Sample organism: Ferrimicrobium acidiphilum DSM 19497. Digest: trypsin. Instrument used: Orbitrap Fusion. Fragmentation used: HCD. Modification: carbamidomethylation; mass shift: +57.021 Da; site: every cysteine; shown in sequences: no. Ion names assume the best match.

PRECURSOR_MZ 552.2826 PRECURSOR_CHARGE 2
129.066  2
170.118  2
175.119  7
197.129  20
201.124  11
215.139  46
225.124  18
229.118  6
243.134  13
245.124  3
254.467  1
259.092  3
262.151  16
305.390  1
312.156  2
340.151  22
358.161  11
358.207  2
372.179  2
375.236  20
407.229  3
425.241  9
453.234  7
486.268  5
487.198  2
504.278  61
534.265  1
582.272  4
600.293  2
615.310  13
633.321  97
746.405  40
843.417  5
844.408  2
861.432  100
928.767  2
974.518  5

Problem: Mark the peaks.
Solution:
mz,ion
861.432,y7
633.321,y5
504.278,y4
215.139,a2
746.405,y6
340.151,b3-H2O
375.236,y3
225.124,b2-H2O
262.151,y2
615.310,y5-H2O
243.134,b2
201.124,int. LS
358.161,b3
453.234,b4-H2O
175.119,y1
229.118,int. LD
974.518,y8
486.268,y4-H2O
843.417,y7-H2O
582.272,b5-H2O
245.124,y2-NH3
259.092,int. EE
372.179,int. LEE
844.408,y7-NH3
358.207,y3-NH3
600.293,b5

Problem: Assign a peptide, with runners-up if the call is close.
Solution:
1) ELDLEELSR (0.99)

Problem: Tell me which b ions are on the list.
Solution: b2, b3 and b5.

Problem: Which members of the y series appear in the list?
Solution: y1, y2, y3, y4, y5, y6, y7 and y8.

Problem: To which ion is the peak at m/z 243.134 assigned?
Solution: Peak at m/z 243.134, assigned b2: the first 2 residues (EL), charge 1+.

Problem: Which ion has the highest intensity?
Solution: Peak at m/z 861.432, assigned y7: the last 7 residues (DLEELSR), charge 1+.